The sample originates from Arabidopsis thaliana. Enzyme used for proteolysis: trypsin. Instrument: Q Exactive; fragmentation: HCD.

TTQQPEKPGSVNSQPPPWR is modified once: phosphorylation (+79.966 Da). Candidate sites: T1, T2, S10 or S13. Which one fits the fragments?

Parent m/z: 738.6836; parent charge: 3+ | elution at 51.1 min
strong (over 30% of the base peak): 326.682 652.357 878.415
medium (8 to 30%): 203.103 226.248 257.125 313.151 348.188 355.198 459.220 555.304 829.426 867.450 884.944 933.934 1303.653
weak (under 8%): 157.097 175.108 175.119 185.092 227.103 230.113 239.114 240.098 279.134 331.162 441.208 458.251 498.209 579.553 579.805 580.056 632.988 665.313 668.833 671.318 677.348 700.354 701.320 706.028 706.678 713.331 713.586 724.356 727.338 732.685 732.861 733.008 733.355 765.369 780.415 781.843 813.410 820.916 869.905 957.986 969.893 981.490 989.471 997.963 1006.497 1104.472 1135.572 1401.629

It is on S10, making the peptide TTQQPEKPGS(+79.97)VNSQPPPWR. y7 at 867.450 and y8 at 981.490: consistent with S10, not with S13. The evidence from b2 at 203.103, b4 at 459.220 and y15++ at 878.415 fits S10 and not T2. Take b2 at 203.103, b4 at 459.220 and y15++ at 878.415: this evidence fits S10 and not T1.

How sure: 99%
What each peak is:
m/z 652.357: y5
m/z 326.682: y5++
m/z 878.415: y15++
m/z 829.426: y15-H3PO4++
m/z 555.304: y4
m/z 257.125: internal-QQ
m/z 459.220: b4
m/z 355.198: internal-PEK
m/z 933.934: y16-NH3++
m/z 313.151: b3-H2O
m/z 203.103: b2
m/z 867.450: y7
m/z 1303.653: y12-H3PO4
m/z 185.092: b2-H2O
m/z 175.108: a2
m/z 981.490: y8
m/z 997.963: y17-NH3++
m/z 227.103: internal-PE
m/z 706.028: prec-H3PO4+++
m/z 780.415: y6
m/z 458.251: y3
m/z 331.162: b3
m/z 732.685: prec-H2O+++
m/z 175.119: y1
m/z 701.320: y12++
m/z 733.008: prec-NH3+++
m/z 441.208: b4-H2O
m/z 781.843: b14++
m/z 1401.629: y12
m/z 1135.572: b11-H3PO4
m/z 671.318: y17+++
m/z 813.410: b7
m/z 732.861: b14-H3PO4++
m/z 765.369: y13++
m/z 230.113: internal-TQ
m/z 668.833: b13-H3PO4++